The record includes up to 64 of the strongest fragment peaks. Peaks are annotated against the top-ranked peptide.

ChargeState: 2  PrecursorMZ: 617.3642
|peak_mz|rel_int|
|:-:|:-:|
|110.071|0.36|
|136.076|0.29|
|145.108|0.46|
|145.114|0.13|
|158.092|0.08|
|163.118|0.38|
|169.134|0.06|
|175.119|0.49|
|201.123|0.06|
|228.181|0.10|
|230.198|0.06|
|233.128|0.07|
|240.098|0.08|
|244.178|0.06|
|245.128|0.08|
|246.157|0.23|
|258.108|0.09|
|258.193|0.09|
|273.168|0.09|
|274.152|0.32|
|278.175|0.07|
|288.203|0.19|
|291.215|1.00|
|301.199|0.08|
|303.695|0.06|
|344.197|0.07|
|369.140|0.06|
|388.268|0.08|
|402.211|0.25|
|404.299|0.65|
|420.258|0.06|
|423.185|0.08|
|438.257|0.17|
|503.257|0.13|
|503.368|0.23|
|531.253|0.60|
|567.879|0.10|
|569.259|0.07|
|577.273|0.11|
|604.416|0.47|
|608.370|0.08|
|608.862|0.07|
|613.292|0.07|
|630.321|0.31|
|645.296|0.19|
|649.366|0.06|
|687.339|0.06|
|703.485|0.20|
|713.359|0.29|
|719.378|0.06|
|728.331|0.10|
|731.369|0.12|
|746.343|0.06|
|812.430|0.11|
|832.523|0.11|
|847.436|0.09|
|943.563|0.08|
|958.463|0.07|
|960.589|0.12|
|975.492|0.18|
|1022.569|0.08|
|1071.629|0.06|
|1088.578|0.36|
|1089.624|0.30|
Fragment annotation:
  291.22 y1
  404.30 y2
  531.25 b3
  604.42 y4
  145.11 whole tag
  274.15 b1
  630.32 b4
  713.36 b5-H2O
  402.21 b2
  503.37 y3
  246.16 a1
  703.49 y5
  503.26 a3
  731.37 b5
  960.59 y7
  832.52 y6
  812.43 b6-H2O
  258.11 internal-QE
  943.56 y7-NH3
  240.10 internal-QE-H2O
  613.29 b4-NH3
  201.12 internal-VT
Call: [iTRAQ4plex]-EQEVTVLK[iTRAQ4plex] [probable, 90%]
Chemical formula: C49[13C]6H96N12[15N]2O17 | Theoretical neutral mass: 1232.7220 Da | Mass error: -6.6 ppm | Share of listed intensity explained: 53% | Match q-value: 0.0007 | From protein: Myosin-11 (Myh11, O08638) | Position in protein: 1173-1180 | Order not fixed by the main ion series: none

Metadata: Taxonomy: Mus musculus. Sample conditions: material: sperm; itraq mix: Cmtm4 knockout and wild type. Proteins were cut into peptides with trypsin. Analysis was carried out on Q Exactive.